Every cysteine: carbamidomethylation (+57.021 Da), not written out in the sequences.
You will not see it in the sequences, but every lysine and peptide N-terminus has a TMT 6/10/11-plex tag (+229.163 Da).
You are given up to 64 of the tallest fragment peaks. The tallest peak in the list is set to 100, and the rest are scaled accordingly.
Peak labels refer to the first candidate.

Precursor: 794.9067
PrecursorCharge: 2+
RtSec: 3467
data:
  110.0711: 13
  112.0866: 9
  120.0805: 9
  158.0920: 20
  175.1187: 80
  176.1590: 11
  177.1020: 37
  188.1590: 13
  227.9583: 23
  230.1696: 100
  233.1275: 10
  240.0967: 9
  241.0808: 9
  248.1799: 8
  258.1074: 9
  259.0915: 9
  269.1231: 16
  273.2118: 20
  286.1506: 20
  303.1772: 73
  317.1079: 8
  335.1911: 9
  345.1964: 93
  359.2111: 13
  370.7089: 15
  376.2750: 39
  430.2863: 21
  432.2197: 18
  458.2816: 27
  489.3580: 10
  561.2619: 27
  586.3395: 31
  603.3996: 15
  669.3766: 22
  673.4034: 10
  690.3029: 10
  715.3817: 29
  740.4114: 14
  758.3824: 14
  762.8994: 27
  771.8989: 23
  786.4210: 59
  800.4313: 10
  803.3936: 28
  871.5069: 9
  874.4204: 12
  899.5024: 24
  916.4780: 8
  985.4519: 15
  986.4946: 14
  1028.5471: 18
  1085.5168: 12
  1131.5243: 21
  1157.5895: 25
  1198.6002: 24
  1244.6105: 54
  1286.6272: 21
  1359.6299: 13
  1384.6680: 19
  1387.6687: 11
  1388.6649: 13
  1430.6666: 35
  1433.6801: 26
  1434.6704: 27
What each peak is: y1 at 175.1187, y2 at 303.1772, y3 at 432.2197, y4 at 561.2619, y5 at 690.3029, y6 at 803.3936, y7 at 874.4204, y9 at 1131.5243, y10 at 1244.6105, b1 at 345.1964, b2 at 458.2816, b3 at 586.3395, b4 at 715.3817, b5 at 786.4210, b6 at 899.5024, b7 at 1028.5471, b8 at 1157.5895, b9 at 1286.6272, y1-NH3 at 158.0920, y2-NH3 at 286.1506, y8-H2O at 985.4519, a2 at 430.2863, a6 at 871.5069, int QT[+27.9949]-H2O at 240.0967, int EE-H2O at 241.0808, int QT[+27.9949] at 258.1074, int EE at 259.0915, R-NH3 immonium at 112.0866, whole tag at 230.1696
Proposed peptide: DIQT[+27.9949]ALEEEQR (90%)
Modified residues: formylation on T4 | Elemental formula: C63[13C]4H110N17[15N]O26 | Mass error: +2.8 ppm | Explained intensity: 60% | Bond coverage: 10 of 10 | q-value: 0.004 | Precursor neutral mass: 1587.799 Da | Order not shown by the fragments: none

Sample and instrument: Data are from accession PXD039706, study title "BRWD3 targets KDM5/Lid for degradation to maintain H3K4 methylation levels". The biological source of the sample is Drosophila melanogaster. Experimental condition: material: embryos; time: 18-24 h after egg laying; extract: anti-HA immunoprecipitation; mixed conditions: BRWD3-HA IP and Oregon-R control IP, 3 replicates each. Enzyme used for proteolysis: trypsin. MS2 spectra: HCD, acquired on Orbitrap Fusion.